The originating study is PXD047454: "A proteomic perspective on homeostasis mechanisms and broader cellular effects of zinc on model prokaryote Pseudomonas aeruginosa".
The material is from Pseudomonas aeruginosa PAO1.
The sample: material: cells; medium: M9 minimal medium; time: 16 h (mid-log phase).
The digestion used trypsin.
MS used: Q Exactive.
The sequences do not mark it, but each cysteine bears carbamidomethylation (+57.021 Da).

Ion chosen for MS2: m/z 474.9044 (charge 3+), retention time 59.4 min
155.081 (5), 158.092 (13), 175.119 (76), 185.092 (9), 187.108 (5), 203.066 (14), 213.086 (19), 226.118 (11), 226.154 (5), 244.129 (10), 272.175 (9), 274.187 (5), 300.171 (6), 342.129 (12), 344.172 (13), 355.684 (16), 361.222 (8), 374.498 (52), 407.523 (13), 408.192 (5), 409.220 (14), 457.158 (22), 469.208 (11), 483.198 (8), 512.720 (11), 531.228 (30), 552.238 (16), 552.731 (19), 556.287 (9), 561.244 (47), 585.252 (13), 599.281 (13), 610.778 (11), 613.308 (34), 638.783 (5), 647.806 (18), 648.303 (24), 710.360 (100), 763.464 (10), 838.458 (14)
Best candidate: KPDEDKPGFFSR - confident, 99%
Formula: C64H95N17O20 | Calculated monoisotopic mass: 1421.6939 Da | Precursor mass error: -1.8 ppm | Matched intensity: 58% | Backbone bonds with an ion: 8 of 11 | From protein: Outer membrane protein assembly factor BamC (PA1011, Q9I4W2) | Species: Pseudomonas aeruginosa | Order not fixed by the main ion series: D3-D5, F10-S11
Fragment annotation: y1 (175.119) | y3 (409.220) | y4 (556.287) | y5 (613.308) | y6 (710.360) | y6 2+ (355.684) | y7 (838.458) | y10 2+ (599.281) | y11 2+ (647.806) | b2 (226.154) | b5 (585.252) | y1-NH3 (158.092) | int. PG (155.081) | int. PD-CO (185.092) | int. PD (213.086) | int. DK (244.129) | int. PDE (342.129) | int. PDED (457.158) | y11 2+ 13C (648.303)